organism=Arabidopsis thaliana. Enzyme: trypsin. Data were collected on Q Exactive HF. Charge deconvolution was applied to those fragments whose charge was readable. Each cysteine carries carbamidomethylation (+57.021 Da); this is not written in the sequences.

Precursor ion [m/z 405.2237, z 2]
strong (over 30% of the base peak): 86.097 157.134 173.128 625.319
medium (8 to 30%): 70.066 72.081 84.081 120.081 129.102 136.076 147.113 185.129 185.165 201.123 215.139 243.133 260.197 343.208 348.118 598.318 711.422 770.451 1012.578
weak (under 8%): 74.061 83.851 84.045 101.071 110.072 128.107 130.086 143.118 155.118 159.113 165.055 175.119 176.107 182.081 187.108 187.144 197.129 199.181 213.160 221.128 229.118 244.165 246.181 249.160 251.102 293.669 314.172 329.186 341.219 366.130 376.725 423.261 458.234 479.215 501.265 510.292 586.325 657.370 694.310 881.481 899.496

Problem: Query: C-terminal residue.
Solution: Lysine [K].

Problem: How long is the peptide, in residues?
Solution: 7 residues long.

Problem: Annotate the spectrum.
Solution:
  86.097 L/I immonium
  157.134 a2+
  625.319 y5+
  136.076 Y immonium
  185.129 b2+
  129.102 y1-H2O+
  147.113 y1+
  348.118 int. DSY-H2O
  260.197 y2+
  84.081 K-NH3 immonium
  201.123 int. ID-CO
  366.130 int. DSY
  510.292 y4+
  130.086 y1-NH3+
  423.261 y3+
  479.215 int. IDSY
  251.102 int. SY
  229.118 int. ID

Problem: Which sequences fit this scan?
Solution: AIDSYLK
How sure: fairly high, 95%

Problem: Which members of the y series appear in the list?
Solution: y1, y2, y3, y4 and y5.

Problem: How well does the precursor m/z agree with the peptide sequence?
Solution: The calculated m/z is 405.2238, so the error is -0.3 ppm.

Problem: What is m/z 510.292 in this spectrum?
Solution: That peak, m/z 510.292, is y4+: the last 4 residues (SYLK), charge 1+.